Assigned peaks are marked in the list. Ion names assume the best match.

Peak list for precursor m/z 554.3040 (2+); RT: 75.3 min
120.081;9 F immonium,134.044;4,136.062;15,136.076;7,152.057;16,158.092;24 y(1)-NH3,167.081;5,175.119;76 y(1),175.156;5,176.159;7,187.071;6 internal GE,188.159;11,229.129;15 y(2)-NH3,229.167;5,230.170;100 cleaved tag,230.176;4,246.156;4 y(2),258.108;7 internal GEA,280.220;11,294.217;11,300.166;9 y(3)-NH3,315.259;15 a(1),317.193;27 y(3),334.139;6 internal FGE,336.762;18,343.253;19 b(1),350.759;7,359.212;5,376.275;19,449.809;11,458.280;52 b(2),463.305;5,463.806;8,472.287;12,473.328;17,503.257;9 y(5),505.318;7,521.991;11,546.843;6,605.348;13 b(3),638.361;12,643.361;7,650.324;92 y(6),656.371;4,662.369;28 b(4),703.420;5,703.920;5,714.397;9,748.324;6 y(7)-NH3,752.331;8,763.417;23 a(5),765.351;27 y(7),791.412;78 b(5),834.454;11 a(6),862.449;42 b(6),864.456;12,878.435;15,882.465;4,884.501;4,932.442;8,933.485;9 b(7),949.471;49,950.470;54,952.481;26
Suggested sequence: (+229.16)-IDFGEAAR
Match probability: 99%
Modified residues: a TMT 6/10/11-plex tag on the N-terminus | Chemical formula: C46[13C]4H79N12[15N]O15 | Error: +1.0 ppm | Intensity explained: 61% | Bond coverage: 7 of 7 | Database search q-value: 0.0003 | Organism: Homo sapiens | Measured neutral mass: 1106.593 Da

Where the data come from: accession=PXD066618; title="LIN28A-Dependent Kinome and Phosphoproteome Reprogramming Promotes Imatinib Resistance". organism=Homo sapiens. Conditions of this sample: material: cells; medium: IMDM with GlutaMAX and 10% fetal bovine serum; extract: pSer/pThr phosphopeptides (Ti4+-IMAC). Protein cleavage by trypsin. For these measurements the instrument was Q Exactive Plus and fragmentation was done by HCD.